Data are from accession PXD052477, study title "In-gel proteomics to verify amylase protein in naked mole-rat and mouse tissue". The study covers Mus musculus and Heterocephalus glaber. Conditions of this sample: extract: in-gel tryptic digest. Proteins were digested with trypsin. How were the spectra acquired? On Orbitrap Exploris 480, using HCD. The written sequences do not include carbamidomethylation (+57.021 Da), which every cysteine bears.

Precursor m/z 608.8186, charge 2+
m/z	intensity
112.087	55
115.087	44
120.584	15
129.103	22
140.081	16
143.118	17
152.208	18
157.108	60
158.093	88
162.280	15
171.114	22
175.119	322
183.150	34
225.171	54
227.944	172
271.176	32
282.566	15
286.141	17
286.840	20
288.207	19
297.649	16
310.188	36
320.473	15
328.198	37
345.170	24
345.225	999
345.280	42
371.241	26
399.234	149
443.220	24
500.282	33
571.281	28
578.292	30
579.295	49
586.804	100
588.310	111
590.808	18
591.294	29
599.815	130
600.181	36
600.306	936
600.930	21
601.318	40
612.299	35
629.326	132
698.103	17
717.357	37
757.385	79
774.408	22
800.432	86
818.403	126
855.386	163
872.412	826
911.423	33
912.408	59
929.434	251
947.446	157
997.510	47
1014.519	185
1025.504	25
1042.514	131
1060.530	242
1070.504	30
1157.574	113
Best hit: RLETEQDGLR, near certain
Formula: C49H85N17O19 | Monoisotopic mass: 1215.6208 Da | Cleavages seen: 9 of 9 | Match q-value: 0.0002 | Residues the ladder does not order: none
Peak annotations: 175.119 [y1], 288.207 [y2], 345.225 [y3], 588.310 [y5], 717.357 [y6], 818.403 [y7], 947.446 [y8], 1060.530 [y9], 399.234 [b3], 500.282 [b4], 629.326 [b5], 757.385 [b6], 872.412 [b7], 929.434 [b8], 1042.514 [b9], 157.108 [y1-H2O], 158.093 [y1-NH3], 271.176 [y2-NH3], 328.198 [y3-NH3], 571.281 [y5-NH3], 612.299 [b5-NH3], 855.386 [b7-NH3], 911.423 [b8-H2O], 912.408 [b8-NH3], 371.241 [a3], 1014.519 [a9], 599.815 [parent-H2O^2], 600.306 [parent-NH3^2], 143.118 [int GL-CO], 171.114 [int GL], 286.141 [int DGL], 112.087 [immonium R-NH3]